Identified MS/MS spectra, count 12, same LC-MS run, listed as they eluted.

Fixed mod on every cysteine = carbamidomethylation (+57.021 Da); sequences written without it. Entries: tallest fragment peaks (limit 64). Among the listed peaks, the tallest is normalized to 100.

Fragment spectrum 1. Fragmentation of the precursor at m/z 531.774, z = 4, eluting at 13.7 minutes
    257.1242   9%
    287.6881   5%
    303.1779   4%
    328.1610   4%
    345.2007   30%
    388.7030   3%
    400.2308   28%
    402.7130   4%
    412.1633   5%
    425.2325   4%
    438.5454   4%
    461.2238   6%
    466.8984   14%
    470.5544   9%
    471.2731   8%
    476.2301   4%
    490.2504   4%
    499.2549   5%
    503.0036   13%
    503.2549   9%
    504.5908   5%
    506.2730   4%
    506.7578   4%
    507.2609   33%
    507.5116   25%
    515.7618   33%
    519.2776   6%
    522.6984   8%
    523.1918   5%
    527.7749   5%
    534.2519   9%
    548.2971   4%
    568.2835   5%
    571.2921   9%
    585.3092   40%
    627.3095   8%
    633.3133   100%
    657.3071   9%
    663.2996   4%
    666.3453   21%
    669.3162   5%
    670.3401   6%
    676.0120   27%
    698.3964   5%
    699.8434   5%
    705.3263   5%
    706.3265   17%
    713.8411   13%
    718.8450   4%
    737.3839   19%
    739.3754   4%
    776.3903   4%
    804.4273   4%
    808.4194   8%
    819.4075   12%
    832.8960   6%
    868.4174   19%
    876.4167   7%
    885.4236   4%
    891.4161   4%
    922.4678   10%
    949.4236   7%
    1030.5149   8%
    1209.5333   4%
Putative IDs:
#1 SVKDHQSEKCNLINAPAGR (90%)
Molecular formula: C87H146N30O30S
Peak annotations: 585.3092 is y6 | 400.2308 is y4 | 713.8411 is b12²⁺ | 471.2731 is y5 | 568.2835 is y6-NH3 | 698.3964 is y7 | 705.3263 is b12-NH3²⁺ | 303.1779 is y3 | 476.2301 is b12³⁺
Likely also present: AANAAFSVEGK, charge 2, m/z 532.77; its peaks: 257.1242 is b3 | 328.1610 is b4 | 519.2776 is y5 | 666.3453 is y6 | 737.3839 is y7 | 808.4194 is y8 | 922.4678 is y9

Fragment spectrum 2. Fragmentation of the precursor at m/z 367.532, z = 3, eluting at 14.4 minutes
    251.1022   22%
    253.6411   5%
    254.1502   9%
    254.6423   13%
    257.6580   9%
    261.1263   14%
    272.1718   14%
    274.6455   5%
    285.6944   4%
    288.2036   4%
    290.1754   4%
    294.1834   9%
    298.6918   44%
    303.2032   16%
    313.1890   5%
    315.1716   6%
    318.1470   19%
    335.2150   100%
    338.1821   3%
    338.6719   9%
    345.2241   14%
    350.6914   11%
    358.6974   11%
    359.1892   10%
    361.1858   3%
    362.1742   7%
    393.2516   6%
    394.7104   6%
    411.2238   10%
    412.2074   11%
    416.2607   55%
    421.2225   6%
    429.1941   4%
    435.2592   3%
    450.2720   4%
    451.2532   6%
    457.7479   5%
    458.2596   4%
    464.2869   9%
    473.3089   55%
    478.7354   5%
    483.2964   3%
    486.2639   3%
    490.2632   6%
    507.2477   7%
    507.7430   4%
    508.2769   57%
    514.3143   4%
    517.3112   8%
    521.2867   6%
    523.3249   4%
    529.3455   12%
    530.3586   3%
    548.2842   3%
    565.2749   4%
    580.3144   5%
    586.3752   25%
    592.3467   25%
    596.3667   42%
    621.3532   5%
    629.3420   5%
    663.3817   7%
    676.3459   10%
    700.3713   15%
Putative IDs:
#1 WTLADNKPR (90%)
Molecular formula: C49H77N15O14
Source protein: Lipoxygenase (BHS09_30910, A0AAE6G510)
Organism: Myxococcus xanthus
Peak annotations: 700.3713 is y6 | 272.1718 is y2 | 350.6914 is y6²⁺ | 257.6580 is y4²⁺ | 315.1716 is y5²⁺ | 457.7479 is y8²⁺ | 629.3420 is y5 | 514.3143 is y4

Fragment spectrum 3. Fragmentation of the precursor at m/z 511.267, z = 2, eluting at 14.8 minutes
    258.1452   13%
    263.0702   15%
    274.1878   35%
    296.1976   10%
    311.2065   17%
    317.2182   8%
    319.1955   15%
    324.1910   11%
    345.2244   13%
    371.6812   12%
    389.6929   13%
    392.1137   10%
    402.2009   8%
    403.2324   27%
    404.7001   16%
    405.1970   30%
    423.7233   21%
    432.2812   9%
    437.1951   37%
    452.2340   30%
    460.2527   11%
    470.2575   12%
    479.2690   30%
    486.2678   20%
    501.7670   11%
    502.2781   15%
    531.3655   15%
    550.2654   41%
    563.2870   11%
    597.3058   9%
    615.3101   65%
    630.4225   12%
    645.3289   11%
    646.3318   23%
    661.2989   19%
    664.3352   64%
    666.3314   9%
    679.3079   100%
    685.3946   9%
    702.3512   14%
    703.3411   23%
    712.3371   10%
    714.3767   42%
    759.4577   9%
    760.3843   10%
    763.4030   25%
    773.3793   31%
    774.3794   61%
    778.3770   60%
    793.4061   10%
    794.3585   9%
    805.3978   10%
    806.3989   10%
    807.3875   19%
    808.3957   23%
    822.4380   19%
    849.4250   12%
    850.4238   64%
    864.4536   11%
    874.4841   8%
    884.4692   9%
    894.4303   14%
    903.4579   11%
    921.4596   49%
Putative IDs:
#1 M[Oxidation]DEVVLATK (90%)
Molecular formula: C43H76N10O16S
Peak annotations: 774.3794 is b7 | 479.2690 is parent-CH4SO²⁺ | 703.3411 is b6 | 319.1955 is y3 | 263.0702 is b2 | 630.4225 is y6 | 392.1137 is b3 | 432.2812 is y4 | 759.4577 is y7 | 874.4841 is y8
Likely also present: ELVEM[Oxidation]EVR, charge 2, m/z 510.76; its peaks: 274.1878 is y2 | 403.2324 is y3 | 550.2654 is y4 | 679.3079 is y5 | 778.3770 is y6

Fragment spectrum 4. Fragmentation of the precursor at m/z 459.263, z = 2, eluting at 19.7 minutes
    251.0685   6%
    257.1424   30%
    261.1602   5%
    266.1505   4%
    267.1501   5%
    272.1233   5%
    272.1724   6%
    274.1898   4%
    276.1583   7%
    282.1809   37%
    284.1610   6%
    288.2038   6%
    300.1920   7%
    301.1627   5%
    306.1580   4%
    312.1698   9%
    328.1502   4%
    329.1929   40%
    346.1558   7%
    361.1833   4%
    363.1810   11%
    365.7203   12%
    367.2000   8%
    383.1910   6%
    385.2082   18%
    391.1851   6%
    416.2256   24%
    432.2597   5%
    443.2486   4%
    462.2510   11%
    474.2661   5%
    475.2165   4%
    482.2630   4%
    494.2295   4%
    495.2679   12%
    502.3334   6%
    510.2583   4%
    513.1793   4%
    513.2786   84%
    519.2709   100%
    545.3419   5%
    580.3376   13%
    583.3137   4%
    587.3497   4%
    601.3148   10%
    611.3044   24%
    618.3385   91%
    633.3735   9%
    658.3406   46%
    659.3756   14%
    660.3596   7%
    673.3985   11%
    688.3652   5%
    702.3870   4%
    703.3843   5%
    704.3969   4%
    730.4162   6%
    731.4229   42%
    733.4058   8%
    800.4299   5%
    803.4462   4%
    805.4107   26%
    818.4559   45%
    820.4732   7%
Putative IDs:
#1 VSIVGVGMR (90%)
Molecular formula: C39H72N12O11S
Peak annotations: 519.2709 is y5 | 618.3385 is y6 | 818.4559 is y8 | 731.4229 is y7 | 282.1809 is b3-H2O | 363.1810 is y3 | 462.2510 is y4 | 601.3148 is y6-NH3 | 300.1920 is b3 | 346.1558 is y3-NH3 | 301.1627 is y6-NH3²⁺ | 306.1580 is y2

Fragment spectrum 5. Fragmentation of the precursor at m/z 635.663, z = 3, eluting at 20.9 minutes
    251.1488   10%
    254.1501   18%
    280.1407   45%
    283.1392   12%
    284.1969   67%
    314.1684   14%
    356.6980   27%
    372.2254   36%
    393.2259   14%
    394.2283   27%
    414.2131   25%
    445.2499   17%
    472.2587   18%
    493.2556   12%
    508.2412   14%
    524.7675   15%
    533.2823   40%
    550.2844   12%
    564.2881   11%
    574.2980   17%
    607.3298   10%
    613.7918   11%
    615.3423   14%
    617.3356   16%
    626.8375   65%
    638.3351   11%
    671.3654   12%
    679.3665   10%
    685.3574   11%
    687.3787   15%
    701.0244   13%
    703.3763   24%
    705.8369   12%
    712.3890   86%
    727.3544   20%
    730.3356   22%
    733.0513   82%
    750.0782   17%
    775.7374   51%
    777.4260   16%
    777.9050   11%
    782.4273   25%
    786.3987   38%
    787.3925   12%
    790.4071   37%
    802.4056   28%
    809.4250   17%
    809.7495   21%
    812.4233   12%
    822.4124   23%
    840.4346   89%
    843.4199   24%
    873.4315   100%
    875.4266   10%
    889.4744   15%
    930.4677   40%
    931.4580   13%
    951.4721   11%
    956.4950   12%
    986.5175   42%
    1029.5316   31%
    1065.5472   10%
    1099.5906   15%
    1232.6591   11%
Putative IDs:
#1 LYHPDTLPQGAPPELEK (90%)
Molecular formula: C87H133N21O27
Peak annotations: 840.4346 is b7 | 712.3890 is y6 | 533.2823 is b9²⁺ | 356.6980 is y6²⁺ | 414.2131 is b3 | 822.4124 is b7-H2O | 727.3544 is b6 | 524.7675 is b9-NH3²⁺ | 615.3423 is y5 | 493.2556 is b4-H2O | 951.4721 is y9-NH3 | 685.3574 is b13-H2O²⁺ | 1065.5472 is b9

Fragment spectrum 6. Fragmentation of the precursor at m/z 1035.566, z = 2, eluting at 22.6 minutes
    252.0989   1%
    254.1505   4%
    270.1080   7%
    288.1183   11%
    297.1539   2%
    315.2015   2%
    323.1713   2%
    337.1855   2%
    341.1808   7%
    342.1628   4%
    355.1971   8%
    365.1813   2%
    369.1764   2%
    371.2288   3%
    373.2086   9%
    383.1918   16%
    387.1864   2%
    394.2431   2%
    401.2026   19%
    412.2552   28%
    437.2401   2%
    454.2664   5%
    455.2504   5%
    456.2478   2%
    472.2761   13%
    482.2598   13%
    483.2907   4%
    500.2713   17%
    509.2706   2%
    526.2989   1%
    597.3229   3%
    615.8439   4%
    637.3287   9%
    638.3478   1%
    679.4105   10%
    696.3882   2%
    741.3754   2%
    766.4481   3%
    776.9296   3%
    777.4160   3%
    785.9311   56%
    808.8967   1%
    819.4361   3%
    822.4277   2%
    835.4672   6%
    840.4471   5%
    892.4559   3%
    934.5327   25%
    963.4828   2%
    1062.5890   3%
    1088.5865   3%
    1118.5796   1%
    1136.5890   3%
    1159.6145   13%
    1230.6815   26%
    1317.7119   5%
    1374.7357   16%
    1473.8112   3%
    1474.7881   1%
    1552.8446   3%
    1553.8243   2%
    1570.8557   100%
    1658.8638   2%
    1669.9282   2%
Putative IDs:
#1 EGTLVPVGSPAQPASPVAPPAK (99%)
Molecular formula: C93H152N24O29
Source protein: non-specific serine/threonine protein kinase (pkn1, Q1D3L4)
Organism: Myxococcus xanthus
Peak annotations: 1570.8557 is y17 | 785.9311 is y17²⁺ | 412.2552 is y4 | 1230.6815 is y13 | 934.5327 is y10 | 401.2026 is b4 | 500.2713 is b5 | 383.1918 is b4-H2O | 1374.7357 is y15 | 472.2761 is a5 | 482.2598 is b5-H2O | 288.1183 is b3 | 679.4105 is y7 | 373.2086 is a4 | 355.1971 is ASPV internal | 341.1808 is PVGS internal | 270.1080 is b3-H2O | 835.4672 is y18²⁺ | 840.4471 is b9 | 1317.7119 is y14 | 483.2907 is y5 | 615.8439 is y13²⁺ | 254.1505 is PVG internal | 1552.8446 is y17-H2O | 1062.5890 is y11 | 777.4160 is y17-NH3²⁺ | 597.3229 is b6 | 1136.5890 is b12 | 371.2288 is GTLV internal | 776.9296 is y17-H2O²⁺ | 766.4481 is y8 | 1473.8112 is y16 | 337.1855 is APPA internal | 696.3882 is b7 | 1553.8243 is y17-NH3 | 1658.8638 is b18 | 297.1539 is PAQ internal | 822.4277 is b9-H2O | 1669.9282 is y18 | 315.2015 is y3 | 394.2431 is y4-H2O | 509.2706 is PVGSPA internal | 1118.5796 is b12-H2O

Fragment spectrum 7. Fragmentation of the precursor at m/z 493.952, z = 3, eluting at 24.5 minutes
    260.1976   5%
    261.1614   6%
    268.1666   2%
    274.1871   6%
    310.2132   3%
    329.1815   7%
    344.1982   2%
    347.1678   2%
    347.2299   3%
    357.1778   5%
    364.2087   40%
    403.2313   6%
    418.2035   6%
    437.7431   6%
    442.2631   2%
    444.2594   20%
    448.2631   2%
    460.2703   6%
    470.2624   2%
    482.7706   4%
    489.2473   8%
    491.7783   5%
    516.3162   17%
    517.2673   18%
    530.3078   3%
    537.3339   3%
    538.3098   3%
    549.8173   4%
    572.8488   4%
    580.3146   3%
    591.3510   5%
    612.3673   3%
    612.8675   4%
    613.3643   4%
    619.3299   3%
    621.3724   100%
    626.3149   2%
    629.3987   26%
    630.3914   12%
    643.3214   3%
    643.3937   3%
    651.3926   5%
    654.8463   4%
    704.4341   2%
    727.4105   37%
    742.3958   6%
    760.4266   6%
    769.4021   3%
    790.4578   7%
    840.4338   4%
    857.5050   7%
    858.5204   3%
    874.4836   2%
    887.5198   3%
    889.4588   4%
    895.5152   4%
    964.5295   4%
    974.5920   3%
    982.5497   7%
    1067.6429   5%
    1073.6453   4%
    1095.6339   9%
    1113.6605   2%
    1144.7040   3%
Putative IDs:
#1 THPAVNRLPFSLK (99%)
Molecular formula: C68H110N20O17
Source protein: Aconitate hydratase (acnA, Q1DCK3)
Organism: Myxococcus xanthus
Peak annotations: 621.3724 is y11²⁺ | 460.2703 is y12³⁺ | 591.3510 is y5 | 651.3926 is PAVNRL internal | 260.1976 is y2 | 613.3643 is y11-NH3²⁺ isotope | 1073.6453 is y9 | 612.8675 is y11-NH3²⁺ | 572.8488 is y10²⁺ | 537.3339 is y9²⁺ | 974.5920 is y8 | 612.3673 is y11-H2O²⁺ | 347.2299 is y3 | 1144.7040 is y10 | 538.3098 is PAVNR internal | 268.1666 is PAV internal | 704.4341 is y6
Likely also present: IFPLVAGDR, charge 2, m/z 494.28; its peaks: 261.1614 is b2 | 347.1678 is y3 | 418.2035 is y4 | 727.4105 is y7 | 874.4836 is y8

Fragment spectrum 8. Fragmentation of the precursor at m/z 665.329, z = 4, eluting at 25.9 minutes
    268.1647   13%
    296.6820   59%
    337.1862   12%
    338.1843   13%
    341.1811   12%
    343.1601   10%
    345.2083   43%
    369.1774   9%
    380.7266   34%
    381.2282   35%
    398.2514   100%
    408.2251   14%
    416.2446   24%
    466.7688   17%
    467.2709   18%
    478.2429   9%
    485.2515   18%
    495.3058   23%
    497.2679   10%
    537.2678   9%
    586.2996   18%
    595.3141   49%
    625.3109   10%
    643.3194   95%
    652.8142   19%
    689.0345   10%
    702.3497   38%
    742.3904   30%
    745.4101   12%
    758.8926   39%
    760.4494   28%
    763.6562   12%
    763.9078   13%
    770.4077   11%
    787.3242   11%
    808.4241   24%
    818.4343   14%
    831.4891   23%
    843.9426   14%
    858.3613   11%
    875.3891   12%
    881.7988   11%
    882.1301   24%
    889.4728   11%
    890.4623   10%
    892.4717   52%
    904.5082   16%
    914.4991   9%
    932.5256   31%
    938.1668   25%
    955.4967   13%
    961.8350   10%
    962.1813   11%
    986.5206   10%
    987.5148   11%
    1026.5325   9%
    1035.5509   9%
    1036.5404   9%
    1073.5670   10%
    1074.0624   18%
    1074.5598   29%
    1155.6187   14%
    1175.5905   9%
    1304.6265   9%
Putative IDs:
#1 VENYGPSGAPAVLVDYAHTDDALKR (90%)
Molecular formula: C117H180N32O39
Source protein: UDP-N-acetylmuramoyl-L-alanyl-D-glutamate--2,6-diaminopimelate ligase (murE, A0AAE6KUS8)
Organism: Myxococcus xanthus
Peak annotations: 892.4717 is y16²⁺ | 595.3141 is y16³⁺ | 758.8926 is y13²⁺ | 702.3497 is y12²⁺ | 808.4241 is y14²⁺ | 652.8142 is y11²⁺ | 586.2996 is y10-H2O²⁺ | 843.9426 is y15²⁺ | 818.4343 is y7 | 955.4967 is y8 | 268.1647 is PAV internal | 875.3891 is b9 | 787.3242 is b8-NH3 | 858.3613 is b9-NH3 | 343.1601 is b3 | 1304.6265 is y11 | 1026.5325 is y9

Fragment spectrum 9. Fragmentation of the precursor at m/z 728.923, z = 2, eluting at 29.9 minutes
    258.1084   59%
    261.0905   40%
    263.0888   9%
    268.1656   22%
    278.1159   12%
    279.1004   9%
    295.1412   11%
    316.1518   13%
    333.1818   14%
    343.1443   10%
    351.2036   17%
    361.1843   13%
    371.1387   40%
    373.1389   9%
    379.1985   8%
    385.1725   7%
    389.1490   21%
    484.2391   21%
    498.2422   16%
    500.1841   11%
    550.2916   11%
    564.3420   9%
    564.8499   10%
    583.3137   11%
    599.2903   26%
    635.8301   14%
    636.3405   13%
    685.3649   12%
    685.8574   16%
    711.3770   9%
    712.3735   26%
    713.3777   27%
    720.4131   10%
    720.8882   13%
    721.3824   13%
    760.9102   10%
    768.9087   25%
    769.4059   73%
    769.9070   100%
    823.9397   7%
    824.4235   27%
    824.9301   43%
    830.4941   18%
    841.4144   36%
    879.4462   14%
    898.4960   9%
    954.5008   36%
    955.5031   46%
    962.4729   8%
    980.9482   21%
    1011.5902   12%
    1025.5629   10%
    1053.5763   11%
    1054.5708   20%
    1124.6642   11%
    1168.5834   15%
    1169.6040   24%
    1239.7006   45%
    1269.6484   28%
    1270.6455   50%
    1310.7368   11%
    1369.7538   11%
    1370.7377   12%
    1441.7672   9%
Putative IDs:
#1 TIDVVRDVLLDAK (90%)
Molecular formula: C64H113N17O21
Peak annotations: 1239.7006 is b11 | 333.1818 is y3 | 316.1518 is y3-NH3 | 1011.5902 is b9 | 1310.7368 is b12 | 1124.6642 is b10 | 720.4131 is parent-NH3²⁺ | 564.3420 is y10²⁺ | 898.4960 is b8
Likely also present: EQMEQPAVTDVLELTHDAR, charge 3, m/z 728.02; its peaks: 258.1084 is b2 | 361.1843 is y3 | 389.1490 is b3 | 498.2422 is y4 | 599.2903 is y5 | 712.3735 is y6 | 841.4144 is y7 | 954.5008 is y8 | 1053.5763 is y9 | 1269.6484 is y11

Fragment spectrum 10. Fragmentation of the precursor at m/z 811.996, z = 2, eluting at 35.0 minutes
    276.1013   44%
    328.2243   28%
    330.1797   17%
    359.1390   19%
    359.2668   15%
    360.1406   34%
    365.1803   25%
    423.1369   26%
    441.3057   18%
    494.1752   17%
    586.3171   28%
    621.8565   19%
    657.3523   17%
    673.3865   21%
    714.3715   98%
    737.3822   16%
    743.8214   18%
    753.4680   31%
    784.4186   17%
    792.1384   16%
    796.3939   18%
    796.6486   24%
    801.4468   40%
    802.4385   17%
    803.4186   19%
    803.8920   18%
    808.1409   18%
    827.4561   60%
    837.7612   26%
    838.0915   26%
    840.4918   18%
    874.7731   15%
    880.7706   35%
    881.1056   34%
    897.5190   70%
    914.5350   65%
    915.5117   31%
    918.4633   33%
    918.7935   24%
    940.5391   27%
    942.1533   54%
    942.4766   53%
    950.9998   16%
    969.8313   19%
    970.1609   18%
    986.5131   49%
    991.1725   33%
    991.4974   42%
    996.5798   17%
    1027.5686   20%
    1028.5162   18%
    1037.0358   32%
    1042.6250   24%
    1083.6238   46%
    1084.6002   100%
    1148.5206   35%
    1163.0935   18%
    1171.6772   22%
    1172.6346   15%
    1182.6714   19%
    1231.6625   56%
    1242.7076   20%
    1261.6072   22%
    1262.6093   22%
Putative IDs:
#1 TLLLVSVGSPPASLLR (90%)
Molecular formula: C74H131N19O21
Source protein: Peptidase M54 (BHS09_01380, A0AAF1D813)
Organism: Myxococcus xanthus
Peak annotations: 897.5190 is y9 | 1083.6238 is y11 | 753.4680 is y7 | 328.2243 is b3 | 1182.6714 is y12 | 840.4918 is y8 | 441.3057 is b4 | 996.5798 is y10
Likely also present: M[Oxidation]QM[Oxidation]ALESVDHTAASIEEEAEKIQANELVK, charge 4, m/z 812.39; its peaks: 276.1013 is b2 | 359.2668 is y3 | 423.1369 is b3 | 494.1752 is b4 | 673.3865 is y6 | 801.4468 is y7 | 914.5350 is y8 | 1042.6250 is y9 | 1242.7076 is y11

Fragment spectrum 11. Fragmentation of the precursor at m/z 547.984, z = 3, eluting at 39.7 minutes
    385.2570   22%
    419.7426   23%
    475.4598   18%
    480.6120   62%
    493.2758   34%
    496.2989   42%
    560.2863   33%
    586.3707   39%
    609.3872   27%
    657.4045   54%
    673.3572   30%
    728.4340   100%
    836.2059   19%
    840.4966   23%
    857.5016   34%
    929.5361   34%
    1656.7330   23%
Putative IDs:
#1 M[Oxidation]IEVIAIQAAQAVLR (90%)
Molecular formula: C72H128N20O21S
Peak annotations: 728.4340 is y7 | 657.4045 is y6 | 586.3707 is y5 | 673.3572 is b6

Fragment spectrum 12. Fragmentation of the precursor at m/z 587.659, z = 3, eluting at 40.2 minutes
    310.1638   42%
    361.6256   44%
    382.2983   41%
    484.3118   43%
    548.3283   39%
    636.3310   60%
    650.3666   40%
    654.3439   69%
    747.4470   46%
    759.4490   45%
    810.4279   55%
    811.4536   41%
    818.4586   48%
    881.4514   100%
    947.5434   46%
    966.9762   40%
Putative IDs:
#1 VIGPDATILADFM[Oxidation]LIR (90%)
Molecular formula: C80H133N19O23S
Peak annotations: 881.4514 is y7 | 654.3439 is b7 | 636.3310 is b7-H2O | 810.4279 is y6 | 548.3283 is y4

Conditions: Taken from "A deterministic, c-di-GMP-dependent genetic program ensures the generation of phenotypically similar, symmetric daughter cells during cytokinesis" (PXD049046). Sample species: Myxococcus xanthus. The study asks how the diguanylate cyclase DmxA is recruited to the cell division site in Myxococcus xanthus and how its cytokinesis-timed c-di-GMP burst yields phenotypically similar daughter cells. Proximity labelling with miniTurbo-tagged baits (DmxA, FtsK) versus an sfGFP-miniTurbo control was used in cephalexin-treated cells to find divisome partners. Experimental condition: material: cells; treatment: biotin 100 µM and cephalexin 35 µg/ml; time: 4 h; medium: 1% CTT liquid medium; extract: streptavidin enrichment of biotinylated proteins, on-bead tryptic digest. Proteins were digested with trypsin. Precursors were fragmented using HCD; instrument: Orbitrap Exploris 480.